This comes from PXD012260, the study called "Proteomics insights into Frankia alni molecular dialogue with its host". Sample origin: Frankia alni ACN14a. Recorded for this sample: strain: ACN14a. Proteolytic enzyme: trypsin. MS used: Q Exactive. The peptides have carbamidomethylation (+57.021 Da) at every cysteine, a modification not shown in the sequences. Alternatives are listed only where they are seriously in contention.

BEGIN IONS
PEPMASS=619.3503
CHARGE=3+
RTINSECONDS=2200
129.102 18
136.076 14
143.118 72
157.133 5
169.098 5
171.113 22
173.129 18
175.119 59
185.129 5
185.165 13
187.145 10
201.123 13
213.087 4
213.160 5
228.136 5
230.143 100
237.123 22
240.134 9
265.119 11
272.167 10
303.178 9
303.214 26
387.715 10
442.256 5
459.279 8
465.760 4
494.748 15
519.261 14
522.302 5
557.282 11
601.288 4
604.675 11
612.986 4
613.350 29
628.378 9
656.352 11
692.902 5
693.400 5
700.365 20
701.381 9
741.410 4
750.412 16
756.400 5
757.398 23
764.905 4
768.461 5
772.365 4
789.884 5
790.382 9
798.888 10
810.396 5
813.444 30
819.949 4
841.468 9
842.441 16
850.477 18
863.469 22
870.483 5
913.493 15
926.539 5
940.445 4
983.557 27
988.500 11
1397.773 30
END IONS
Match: ISRDEVLLGVTVDQRR
Probability: 99%
Lower-ranked matches: none in contention
Mods: none; Calculated mass: 1855.0276 Da; Precursor error: +0.8 ppm; Matched intensity: 66%; Backbone bonds with an ion: 11 of 15; Protein's organism: Frankia alni; Observed mass: 1855.029 Da; Stretches of unproven order: I1-S2, T11-D13, Q14-R15
Annotated peaks: 175.119 (y1 +R), 459.279 (y3 +QR), 230.143 (y3++), 387.715 (y6++ +TVD), 465.760 (y8++ +GV), 522.302 (y9++ +L), 628.378 (y11++ +VL), 692.902 (y12++ +E), 750.412 (y13++ +D), 201.123 (b2 +IS), 601.288 (b5 +RDE), 700.365 (b6 +V), 813.444 (b7 +L), 926.539 (b8 +L), 983.557 (b9 +G), 1397.773 (b13), 841.468 (b15++ +QR), 442.256 (y3-NH3), 557.282 (y4-NH3), 656.352 (y5-NH3), 757.398 (y6-NH3), 913.493 (y8-NH3), 741.410 (y13-H2O++), 819.949 (y14-NH3++), 863.469 (y15-NH3++), 173.129 (a2), 613.350 (parent-H2O+++), 143.118 (internal-LG-CO), 171.113 (internal-LG), 185.165 (internal-VL-CO), 213.160 (internal-VL), 693.400 (y12++ M+1)